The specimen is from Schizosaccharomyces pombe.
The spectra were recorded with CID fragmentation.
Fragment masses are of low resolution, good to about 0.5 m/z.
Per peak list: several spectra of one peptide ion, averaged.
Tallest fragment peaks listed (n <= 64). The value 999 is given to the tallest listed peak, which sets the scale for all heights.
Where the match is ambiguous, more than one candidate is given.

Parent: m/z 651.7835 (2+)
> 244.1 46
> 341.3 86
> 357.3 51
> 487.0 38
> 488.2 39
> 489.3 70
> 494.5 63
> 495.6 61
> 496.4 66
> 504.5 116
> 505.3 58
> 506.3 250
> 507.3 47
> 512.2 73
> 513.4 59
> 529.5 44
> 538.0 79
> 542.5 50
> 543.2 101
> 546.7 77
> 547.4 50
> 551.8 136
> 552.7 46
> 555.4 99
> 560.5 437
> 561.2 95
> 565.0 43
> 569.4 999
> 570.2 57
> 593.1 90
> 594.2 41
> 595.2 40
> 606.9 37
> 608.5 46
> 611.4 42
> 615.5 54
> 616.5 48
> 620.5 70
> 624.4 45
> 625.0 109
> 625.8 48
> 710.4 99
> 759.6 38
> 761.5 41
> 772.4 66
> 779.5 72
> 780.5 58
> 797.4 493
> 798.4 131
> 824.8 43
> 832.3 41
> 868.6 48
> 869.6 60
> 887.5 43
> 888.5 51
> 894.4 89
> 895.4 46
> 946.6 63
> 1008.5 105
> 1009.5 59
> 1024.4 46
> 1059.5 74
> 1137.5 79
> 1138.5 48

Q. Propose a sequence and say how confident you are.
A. NEIHTDSPNEF (confidence 0.99)

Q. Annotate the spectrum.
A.
- b_2, 244.1
- b_3, 357.3
- y_4-H2O, 488.2
- y_4-NH3, 489.3
- y_4, 506.3
- y_4 13C, 507.3
- b_10-H2O++, 560.5
- b_10++, 569.4
- y_5, 593.1
- y_5 13C, 594.2
- b_6, 710.4
- b_7, 797.4
- b_7 13C, 798.4
- b_8, 894.4
- b_8 13C, 895.4
- b_9, 1008.5
- b_9 13C, 1009.5
- y_9, 1059.5
- b_10, 1137.5
- b_10 13C, 1138.5

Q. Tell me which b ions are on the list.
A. b2, b3, b6, b7, b8, b9 and b10.